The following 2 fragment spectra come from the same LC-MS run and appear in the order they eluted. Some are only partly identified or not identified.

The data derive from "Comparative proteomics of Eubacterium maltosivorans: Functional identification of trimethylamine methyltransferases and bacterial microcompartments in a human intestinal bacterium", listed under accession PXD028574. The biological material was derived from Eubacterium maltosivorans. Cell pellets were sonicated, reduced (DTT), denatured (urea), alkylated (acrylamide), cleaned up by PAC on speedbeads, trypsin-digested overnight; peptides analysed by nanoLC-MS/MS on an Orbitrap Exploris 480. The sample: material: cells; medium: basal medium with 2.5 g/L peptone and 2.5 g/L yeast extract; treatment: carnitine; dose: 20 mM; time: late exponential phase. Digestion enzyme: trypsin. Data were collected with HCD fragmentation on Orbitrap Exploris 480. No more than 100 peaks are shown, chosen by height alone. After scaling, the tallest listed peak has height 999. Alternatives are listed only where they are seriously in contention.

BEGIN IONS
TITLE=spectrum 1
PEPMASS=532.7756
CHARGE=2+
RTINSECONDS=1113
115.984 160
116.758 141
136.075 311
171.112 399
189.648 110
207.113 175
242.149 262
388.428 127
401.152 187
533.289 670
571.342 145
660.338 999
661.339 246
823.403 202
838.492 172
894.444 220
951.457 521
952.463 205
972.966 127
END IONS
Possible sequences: {"LGAYPC[+71.0371]ELK": 0.70, "anything else": 0.30}
Fragment assignments:
immonium Y 136.08
b2 171.11
b3 242.15
y5 660.34
y5 13C 661.34
y6 823.40
y7 894.44
y8 951.46
y8 13C 952.46

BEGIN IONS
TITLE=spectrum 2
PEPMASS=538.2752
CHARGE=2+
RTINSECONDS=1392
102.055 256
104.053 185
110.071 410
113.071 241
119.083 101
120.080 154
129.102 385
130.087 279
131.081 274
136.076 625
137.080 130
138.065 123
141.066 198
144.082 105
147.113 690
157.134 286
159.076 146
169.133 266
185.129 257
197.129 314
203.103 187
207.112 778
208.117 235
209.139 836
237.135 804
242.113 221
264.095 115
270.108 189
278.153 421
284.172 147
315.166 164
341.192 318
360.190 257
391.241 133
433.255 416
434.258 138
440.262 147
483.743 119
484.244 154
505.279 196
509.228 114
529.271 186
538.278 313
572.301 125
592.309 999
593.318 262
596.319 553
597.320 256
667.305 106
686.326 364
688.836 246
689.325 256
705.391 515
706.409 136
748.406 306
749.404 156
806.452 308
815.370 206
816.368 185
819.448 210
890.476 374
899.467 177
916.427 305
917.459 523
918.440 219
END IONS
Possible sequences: {"GTE[-18.0106]TLSNLMK": 0.70, "GTET[-18.0106]LSNLMK": 0.20}
Localization is not certain.
Fragment assignments for the first candidate:
immonium M 104.05
y1-H2O 129.10
y1-NH3 130.09
a2 131.08
b2-H2O 141.07
y1 147.11
b2 159.08
a3 242.11
b3 270.11
y2 278.15
int(LSN) 315.17
y3 391.24
b5 484.24
y4 505.28
precursor-H2O++ 529.27
precursor++ 538.28
y5 592.31
y5 13C 593.32
b7-H2O 667.31
y6 705.39
y7 806.45
y8-H2O 899.47
y8 917.46